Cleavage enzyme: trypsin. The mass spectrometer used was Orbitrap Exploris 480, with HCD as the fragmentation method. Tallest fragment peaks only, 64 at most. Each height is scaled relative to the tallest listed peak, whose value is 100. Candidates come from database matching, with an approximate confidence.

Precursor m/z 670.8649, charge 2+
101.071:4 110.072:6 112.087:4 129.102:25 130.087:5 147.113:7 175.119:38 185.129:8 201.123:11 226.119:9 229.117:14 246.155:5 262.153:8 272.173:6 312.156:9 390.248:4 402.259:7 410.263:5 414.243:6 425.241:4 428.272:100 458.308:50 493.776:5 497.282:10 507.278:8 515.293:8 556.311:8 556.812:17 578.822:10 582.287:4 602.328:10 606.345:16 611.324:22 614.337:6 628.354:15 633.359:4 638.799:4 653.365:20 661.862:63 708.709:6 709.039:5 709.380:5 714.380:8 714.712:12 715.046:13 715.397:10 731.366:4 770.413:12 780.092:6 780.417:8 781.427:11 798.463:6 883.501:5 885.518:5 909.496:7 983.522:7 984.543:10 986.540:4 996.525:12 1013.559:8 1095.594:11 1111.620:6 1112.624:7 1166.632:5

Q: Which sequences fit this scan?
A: {"EVVSQGLPERAR": "90%"}

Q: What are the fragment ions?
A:
101.071 → imm. Q
112.087 → imm. R-NH3
175.119 → y1
201.123 → a2
229.117 → b2
246.155 → y2
402.259 → y3
507.278 → y9 2+
556.812 → y10 2+
582.287 → b6-H2O
606.345 → y11 2+
611.324 → y5-NH3
628.354 → y5
661.862 → p-H2O 2+
781.427 → y7-NH3
798.463 → y7
909.496 → y8-NH3
996.525 → y9-NH3
1013.559 → y9
1095.594 → b10
1112.624 → y10
1166.632 → b11

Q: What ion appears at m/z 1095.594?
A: You are looking at b10 at m/z 1095.594, which corresponds to the first 10 residues (EVVSQGLPER), charge 1+.

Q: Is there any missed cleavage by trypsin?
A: Missed cleavage count: 1; located after R10.

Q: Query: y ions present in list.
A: y1, y2, y3, y5, y7, y9, y10 and y11.